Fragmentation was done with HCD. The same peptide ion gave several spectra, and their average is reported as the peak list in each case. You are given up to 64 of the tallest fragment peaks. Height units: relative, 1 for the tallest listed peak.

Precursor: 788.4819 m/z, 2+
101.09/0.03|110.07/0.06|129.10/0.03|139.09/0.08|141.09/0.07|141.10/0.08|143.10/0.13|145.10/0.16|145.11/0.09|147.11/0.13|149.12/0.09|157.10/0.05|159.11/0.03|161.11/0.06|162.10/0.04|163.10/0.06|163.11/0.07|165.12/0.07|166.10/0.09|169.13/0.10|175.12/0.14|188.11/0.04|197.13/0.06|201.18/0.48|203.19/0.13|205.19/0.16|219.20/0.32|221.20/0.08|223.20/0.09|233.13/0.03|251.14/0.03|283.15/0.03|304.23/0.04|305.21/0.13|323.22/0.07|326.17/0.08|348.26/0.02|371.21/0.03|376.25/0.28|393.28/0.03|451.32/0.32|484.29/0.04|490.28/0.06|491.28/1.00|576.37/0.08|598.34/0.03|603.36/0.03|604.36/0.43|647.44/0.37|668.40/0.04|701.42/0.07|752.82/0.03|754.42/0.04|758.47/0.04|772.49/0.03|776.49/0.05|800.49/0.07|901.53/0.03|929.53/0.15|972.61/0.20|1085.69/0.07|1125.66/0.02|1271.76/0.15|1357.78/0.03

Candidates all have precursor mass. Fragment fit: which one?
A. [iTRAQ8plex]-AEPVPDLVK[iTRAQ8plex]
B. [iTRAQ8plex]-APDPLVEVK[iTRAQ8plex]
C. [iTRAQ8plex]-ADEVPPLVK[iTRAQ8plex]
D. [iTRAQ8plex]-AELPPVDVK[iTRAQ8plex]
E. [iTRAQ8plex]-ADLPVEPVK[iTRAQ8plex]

Choice E ([iTRAQ8plex]-ADLPVEPVK[iTRAQ8plex]).

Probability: 0.99
Peak annotations:
* 491.28 = b2
* 604.36 = b3
* 647.44 = y3
* 451.32 = y1
* 376.25 = b1
* 972.61 = y6
* 929.53 = b6
* 305.21 = tag ion
* 169.13 = internal-PV-CO
* 326.17 = internal-DLP
* 576.37 = a3
* 1085.69 = y7
* 800.49 = b5
* 701.42 = b4
* 197.13 = internal-PV
* 776.49 = y4
* 758.47 = y4-H2O
* 772.49 = a5
* 901.53 = a6
* 348.26 = a1
* 1125.66 = b8